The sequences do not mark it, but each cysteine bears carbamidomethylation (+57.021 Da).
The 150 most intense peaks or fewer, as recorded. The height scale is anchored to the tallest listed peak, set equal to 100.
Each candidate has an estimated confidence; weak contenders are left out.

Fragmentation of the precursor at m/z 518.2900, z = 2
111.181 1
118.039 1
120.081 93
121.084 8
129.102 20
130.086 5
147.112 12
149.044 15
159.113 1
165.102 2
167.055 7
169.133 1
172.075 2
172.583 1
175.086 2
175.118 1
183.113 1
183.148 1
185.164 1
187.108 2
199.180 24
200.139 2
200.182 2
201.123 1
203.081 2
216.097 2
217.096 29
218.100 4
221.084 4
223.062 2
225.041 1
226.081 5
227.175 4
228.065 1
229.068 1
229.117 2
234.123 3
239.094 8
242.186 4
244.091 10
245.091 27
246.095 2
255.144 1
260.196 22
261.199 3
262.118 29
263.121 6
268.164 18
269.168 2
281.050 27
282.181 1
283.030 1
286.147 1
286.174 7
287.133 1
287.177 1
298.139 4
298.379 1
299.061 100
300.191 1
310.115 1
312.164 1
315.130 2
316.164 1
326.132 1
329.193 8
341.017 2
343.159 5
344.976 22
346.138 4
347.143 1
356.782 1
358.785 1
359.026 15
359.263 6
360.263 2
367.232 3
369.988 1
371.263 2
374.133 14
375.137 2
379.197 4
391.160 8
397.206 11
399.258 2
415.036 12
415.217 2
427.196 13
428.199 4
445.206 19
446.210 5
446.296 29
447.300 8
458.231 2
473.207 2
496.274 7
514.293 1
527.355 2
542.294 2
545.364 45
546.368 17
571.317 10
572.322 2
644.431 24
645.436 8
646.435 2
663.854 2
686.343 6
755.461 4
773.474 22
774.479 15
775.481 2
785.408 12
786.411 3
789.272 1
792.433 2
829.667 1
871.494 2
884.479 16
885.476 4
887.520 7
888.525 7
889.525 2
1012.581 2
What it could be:
1. FNEVVSVLK with an M+1 precursor, probability 90%
Modifications: none; Bonds covered: 8 of 8; Protein: Unconventional myosin-VI (MYO6, Q9UM54); Protein positions: 853-861; Organism: Homo sapiens; Observed mass: 1034.565 Da (M+1 peak); Order not shown by the fragments: none
Interpreted peaks:
y1: 147.112
y2: 260.196
y3: 359.263
y4: 446.296
y5: 545.364
y6: 644.431
y7: 773.474
y8: 887.520
b2: 262.118
b3: 391.160
y1-18: 129.102
y1-17: 130.086
y2-18: 242.186
y5-18: 527.355
y7-18: 755.461
b2-17: 245.091
b3-17: 374.133
a2: 234.123
VS-28 internal: 159.113
VS internal: 187.108
EV-28 internal: 201.123
NE-28 internal: 216.097
NE-18 internal: 226.081
EV internal: 229.117
NE internal: 244.091
VVS-18 internal: 268.164
SVL-18 internal: 282.181
VVS internal: 286.174
SVL internal: 300.191
NEV internal: 343.159
VSVL internal: 399.258
EVVS internal: 415.217
immonium F: 120.081
immonium F iso1: 121.084
b2-17 iso1: 246.095
y2 iso1: 261.199
b2 iso1: 263.121
VVS-18 internal iso1: 269.168
VVS internal iso1: 287.177
y3 iso1: 360.263
b3-17 iso1: 375.137
y4 iso1: 447.300
y5 iso1: 546.368
y6 iso1: 645.436
y6 iso2: 646.435
y7 iso1: 774.479
y7 iso2: 775.481
y8 iso1: 888.525
y8 iso2: 889.525

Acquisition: Sample species: Homo sapiens. Digestion enzyme: trypsin. The method of fragmentation was HCD.